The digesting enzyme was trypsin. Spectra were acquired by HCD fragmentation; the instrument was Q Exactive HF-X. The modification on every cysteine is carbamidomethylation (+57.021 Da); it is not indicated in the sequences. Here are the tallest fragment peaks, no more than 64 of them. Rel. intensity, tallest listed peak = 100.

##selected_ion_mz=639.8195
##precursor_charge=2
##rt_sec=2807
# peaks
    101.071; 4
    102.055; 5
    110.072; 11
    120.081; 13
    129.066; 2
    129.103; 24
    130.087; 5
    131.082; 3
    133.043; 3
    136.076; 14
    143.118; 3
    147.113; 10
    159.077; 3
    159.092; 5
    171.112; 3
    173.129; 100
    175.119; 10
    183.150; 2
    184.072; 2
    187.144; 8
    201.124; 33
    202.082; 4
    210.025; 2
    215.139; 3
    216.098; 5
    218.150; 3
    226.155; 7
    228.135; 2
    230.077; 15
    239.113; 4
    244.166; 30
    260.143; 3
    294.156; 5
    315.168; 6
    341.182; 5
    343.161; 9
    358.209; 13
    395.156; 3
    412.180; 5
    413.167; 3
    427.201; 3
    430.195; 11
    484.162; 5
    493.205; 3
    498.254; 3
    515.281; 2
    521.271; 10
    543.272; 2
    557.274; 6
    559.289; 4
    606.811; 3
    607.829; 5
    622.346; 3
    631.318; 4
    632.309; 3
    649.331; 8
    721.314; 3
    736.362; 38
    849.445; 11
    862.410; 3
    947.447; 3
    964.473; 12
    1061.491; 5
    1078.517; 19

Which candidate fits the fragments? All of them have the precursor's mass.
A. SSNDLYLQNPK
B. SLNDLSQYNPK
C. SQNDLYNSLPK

Best fit: B
A count of matched b and y ions gives 3 for A, 13 for B and 4 for C.

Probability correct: 99%
Ions assigned:
m/z 147.113: y1+
m/z 244.166: y2+
m/z 358.209: y3+
m/z 521.271: y4+
m/z 649.331: y5+
m/z 736.362: y6+
m/z 849.445: y7+
m/z 964.473: y8+
m/z 1078.517: y9+
m/z 201.124: b2+
m/z 315.168: b3+
m/z 430.195: b4+
m/z 543.272: b5+
m/z 129.103: y1-H2O+
m/z 130.087: y1-NH3+
m/z 226.155: y2-H2O+
m/z 341.182: y3-NH3+
m/z 632.309: y5-NH3+
m/z 947.447: y8-NH3+
m/z 1061.491: y9-NH3+
m/z 412.180: b4-H2O+
m/z 413.167: b4-NH3+
m/z 173.129: a2+
m/z 515.281: a5+
m/z 202.082: internal ND-CO
m/z 216.098: internal SQ
m/z 228.135: internal LN
m/z 230.077: internal ND
m/z 343.161: internal LND
m/z 493.205: internal SQYN
m/z 101.071: imm Q
m/z 136.076: imm Y